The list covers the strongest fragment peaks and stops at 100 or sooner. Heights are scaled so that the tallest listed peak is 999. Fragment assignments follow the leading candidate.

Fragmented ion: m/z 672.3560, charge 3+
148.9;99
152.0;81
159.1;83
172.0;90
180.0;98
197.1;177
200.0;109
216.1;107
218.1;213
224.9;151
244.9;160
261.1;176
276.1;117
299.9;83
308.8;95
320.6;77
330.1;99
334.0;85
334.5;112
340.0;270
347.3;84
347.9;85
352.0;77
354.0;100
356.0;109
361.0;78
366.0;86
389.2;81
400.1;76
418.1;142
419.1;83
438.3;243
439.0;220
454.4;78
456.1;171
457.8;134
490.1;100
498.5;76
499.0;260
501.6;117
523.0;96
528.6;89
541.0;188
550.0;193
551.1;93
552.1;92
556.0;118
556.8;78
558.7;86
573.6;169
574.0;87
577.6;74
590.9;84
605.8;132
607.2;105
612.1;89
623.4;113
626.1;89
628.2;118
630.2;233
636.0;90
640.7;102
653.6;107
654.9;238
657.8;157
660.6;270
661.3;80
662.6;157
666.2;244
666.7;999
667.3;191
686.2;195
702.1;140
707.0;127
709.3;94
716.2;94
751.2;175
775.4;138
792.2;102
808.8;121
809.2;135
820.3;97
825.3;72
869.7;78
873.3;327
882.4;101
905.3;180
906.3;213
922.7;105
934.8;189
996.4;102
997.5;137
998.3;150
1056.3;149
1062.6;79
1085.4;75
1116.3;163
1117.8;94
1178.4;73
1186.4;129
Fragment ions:
- y2 +NK, 261.1
- y8, 873.3
- y11 +GAD, 1116.3
- y11 2+, 558.7
- y15 2+, 751.2
- y16 2+ +D, 808.8
- b13 2+, 636.0
- a2, 172.0
- b2 or b4 2+, 200.0
- b19 2+ or y19-H2O 2+, 934.8
Top candidate: QAAKDAVNTGADKAKDAVNK
Certainty: very high, 98%
Mods: none; Molecular formula: C83H143N27O31; Monoisotopic mass: 2014.0443 Da; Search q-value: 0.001; Organism: Cupriavidus necator; Order not shown by the fragments: Q1-K4, A6-T9, G10-D12, A14-V18, N19-K20

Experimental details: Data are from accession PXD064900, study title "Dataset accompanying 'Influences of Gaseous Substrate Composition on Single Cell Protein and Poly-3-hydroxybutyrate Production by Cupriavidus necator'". The biological source of the sample is Cupriavidus necator H16. Recorded for this sample: strain: H16 (ATCC 17699); material: cell pellet; medium: defined minimal medium DSM 55 modified. Proteins were proteolysed with trypsin. The peptides were measured on Orbitrap Fusion Lumos. Fragments were measured at unit resolution, so match them within 0.5 m/z.